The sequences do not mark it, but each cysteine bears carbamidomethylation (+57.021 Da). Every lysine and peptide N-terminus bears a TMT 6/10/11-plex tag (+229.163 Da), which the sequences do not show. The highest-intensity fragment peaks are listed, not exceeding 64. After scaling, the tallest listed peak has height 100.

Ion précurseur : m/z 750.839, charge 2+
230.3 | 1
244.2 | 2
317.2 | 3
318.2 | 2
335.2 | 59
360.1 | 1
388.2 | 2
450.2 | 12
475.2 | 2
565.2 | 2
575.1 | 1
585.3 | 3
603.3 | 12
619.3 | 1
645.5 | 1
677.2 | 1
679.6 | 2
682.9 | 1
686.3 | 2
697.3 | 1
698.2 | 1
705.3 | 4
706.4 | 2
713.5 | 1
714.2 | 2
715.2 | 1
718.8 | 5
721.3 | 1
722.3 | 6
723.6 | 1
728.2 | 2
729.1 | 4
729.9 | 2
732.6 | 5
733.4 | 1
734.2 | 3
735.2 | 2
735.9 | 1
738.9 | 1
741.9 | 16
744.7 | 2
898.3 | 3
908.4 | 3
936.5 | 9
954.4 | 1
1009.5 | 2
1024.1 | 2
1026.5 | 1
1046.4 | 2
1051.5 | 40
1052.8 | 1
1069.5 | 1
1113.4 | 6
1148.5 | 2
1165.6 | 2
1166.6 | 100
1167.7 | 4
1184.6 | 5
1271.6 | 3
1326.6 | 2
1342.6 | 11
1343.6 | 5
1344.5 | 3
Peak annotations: y2+ 335.2, y3+ 450.2, y4+ 565.2, y6+ 898.3, y8+ 1113.4, y9+ 1184.6, b2+ 388.2, b4+ 603.3, b6+ 936.5, b7+ 1051.5, b8+ 1166.6, b9+ 1326.6, y5-NH3+ 734.2, b4-H2O+ 585.3, a5+ 722.3, a6+ 908.4, precursor-H2O++ 741.9, y5-NH3+ isotope 735.2, b8+ isotope 1167.7
Top hit: SASQFWDDCR
Chance of being right: 99%
Lower-ranked matches: -
Molecular formula: C61[13C]4H94N17[15N]O21S
Monoisotopic mass: 1499.6666 Da
Intensity explained: 75%
Cleavages seen: 7 of 9
Measured neutral mass: 1499.663 Da
Residues whose order the peaks leave open: S3-Q4, F5-W6

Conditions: The sample material stems from Rattus norvegicus. Experimental condition: strain: Han Wistar (RjHan:WI); time: 12 weeks on diet; diet: CDAA and CSAA animals mixed in one TMT plex. Protease for the digest: trypsin. Spectra were acquired by CID fragmentation; the instrument was Orbitrap Fusion Lumos. Fragments were measured at unit resolution, so match them within 0.5 m/z.